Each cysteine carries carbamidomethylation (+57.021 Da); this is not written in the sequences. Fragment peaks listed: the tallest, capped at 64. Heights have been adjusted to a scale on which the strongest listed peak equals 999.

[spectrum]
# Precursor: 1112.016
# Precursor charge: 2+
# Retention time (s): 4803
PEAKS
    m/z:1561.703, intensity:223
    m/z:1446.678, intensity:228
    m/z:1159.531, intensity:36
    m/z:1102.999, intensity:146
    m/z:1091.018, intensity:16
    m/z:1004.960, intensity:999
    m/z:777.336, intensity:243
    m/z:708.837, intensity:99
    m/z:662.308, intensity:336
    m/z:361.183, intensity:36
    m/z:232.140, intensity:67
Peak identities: 1004.960 (y19²⁺) | 662.308 (y6) | 777.336 (y7) | 1446.678 (b14) | 1561.703 (b15) | 1102.999 (p-H2O²⁺) | 708.837 (y13²⁺) | 232.140 (y2) | 1159.531 (y11) | 361.183 (y3)
Proposed sequence: VDSVGYGETRPVADN[Deamidated]ATEEGR
Estimated confidence: probable, 90%
Alternative assignments: none
Modified residues: deamidation on N15
Chemical formula: C91H143N27O38
Calculated mass: 2222.0087 Da
Share of listed intensity explained: 99%
Backbone bonds with an ion: 7 of 20
Source protein: Outer membrane porin F (oprF, Q88L46)
Species: Pseudomonas putida
Measured neutral mass: 2222.017 Da

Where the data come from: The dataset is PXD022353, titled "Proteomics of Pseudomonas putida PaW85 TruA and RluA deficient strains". Sample source (organism): Pseudomonas putida KT2440. The enzyme used for digestion was trypsin. Instrument for these spectra: LTQ Orbitrap XL.